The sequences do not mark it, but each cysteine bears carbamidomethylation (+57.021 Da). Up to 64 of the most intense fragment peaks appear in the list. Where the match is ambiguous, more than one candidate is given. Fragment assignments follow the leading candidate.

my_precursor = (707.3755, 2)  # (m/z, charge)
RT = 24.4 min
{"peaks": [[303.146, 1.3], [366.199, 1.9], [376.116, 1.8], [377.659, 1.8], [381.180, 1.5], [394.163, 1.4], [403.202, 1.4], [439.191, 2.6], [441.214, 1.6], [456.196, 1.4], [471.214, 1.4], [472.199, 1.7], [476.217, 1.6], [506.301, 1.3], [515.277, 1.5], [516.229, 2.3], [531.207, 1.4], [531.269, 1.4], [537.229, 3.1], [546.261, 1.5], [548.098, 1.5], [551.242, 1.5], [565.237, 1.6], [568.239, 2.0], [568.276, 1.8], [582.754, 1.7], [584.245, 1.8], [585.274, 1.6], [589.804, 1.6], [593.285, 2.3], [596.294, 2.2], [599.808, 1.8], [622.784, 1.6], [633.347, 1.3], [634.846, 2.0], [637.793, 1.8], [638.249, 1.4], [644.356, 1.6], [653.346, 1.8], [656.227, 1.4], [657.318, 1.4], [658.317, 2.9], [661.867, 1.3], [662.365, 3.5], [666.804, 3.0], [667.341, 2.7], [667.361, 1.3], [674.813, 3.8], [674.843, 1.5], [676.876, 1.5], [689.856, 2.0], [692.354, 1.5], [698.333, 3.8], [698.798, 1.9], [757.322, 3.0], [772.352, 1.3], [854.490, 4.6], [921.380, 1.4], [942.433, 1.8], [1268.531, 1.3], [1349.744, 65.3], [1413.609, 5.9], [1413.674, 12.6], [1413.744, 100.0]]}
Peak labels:
- 531.269: y(4)
- 634.846: y(10)-NH3++
- 644.356: y(5)
- 657.318: b(6)
- 854.490: y(7)
- 1413.744: precursor
Interpretation: AGM(ox)QRPLLVCPR - probable, 90%
Intensity explained: 37% | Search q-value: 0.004

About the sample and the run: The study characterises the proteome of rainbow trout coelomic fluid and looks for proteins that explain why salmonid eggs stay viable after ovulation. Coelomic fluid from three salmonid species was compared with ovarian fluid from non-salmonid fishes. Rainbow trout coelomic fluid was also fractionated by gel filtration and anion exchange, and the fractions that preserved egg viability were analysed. Peptides were produced with trypsin as the protease. Spectrometer: timsTOF Pro.